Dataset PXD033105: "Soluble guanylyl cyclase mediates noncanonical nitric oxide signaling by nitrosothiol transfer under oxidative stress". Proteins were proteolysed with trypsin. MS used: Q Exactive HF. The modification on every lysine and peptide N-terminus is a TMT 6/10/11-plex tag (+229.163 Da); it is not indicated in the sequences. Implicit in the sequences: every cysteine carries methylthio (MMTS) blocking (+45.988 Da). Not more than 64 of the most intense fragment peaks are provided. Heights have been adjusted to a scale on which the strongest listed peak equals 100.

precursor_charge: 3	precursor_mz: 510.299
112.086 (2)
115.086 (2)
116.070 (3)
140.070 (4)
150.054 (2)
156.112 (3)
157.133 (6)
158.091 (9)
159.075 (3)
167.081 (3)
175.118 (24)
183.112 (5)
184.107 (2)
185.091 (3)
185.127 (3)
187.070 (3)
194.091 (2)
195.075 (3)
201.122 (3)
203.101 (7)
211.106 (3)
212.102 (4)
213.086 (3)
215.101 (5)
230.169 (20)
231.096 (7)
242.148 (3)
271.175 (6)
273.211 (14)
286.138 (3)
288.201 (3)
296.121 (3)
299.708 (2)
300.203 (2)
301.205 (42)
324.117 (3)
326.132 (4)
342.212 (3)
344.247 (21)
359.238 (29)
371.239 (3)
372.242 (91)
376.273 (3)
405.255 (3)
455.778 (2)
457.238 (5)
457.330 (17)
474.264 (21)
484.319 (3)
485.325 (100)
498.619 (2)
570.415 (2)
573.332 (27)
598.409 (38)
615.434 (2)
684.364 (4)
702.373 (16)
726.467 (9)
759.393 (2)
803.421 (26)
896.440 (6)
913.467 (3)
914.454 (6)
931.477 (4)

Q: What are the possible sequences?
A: AAILQTEVDALR - confident, 99%

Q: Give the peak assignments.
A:
112.086 → R-NH3 immonium
157.133 → internal-AI-CO
158.091 → y1-NH3
159.075 → internal-DA-CO
175.118 → y1
185.127 → internal-AI
187.070 → internal-DA
203.101 → internal-TE-CO
213.086 → internal-TE-H2O
215.101 → internal-VD
230.169 → cleaved tag
231.096 → internal-TE
242.148 → internal-LQ
271.175 → y2-NH3
273.211 → a1
286.138 → internal-VDA
288.201 → y2
301.205 → b1
342.212 → y3-NH3
344.247 → a2
359.238 → y3
372.242 → b2
457.238 → y4-NH3
457.330 → a3
474.264 → y4
485.325 → b3
570.415 → a4
573.332 → y5
598.409 → b4
684.364 → y6-H2O
702.373 → y6
726.467 → b5
803.421 → y7
913.467 → y8-H2O
914.454 → y8-NH3
931.477 → y8

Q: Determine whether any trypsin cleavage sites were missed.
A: No.

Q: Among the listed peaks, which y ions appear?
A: y1, y2, y3, y4, y5, y6, y7 and y8.

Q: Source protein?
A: ERC protein 2 (Erc2, Q6PH08, Mus musculus), residues 485 to 496 (not unique: other genes encoding it, 3).

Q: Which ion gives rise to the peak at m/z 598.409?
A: The peak at m/z 598.409 is assigned to b4, which represents the first 4 residues (AAIL), charge 1+.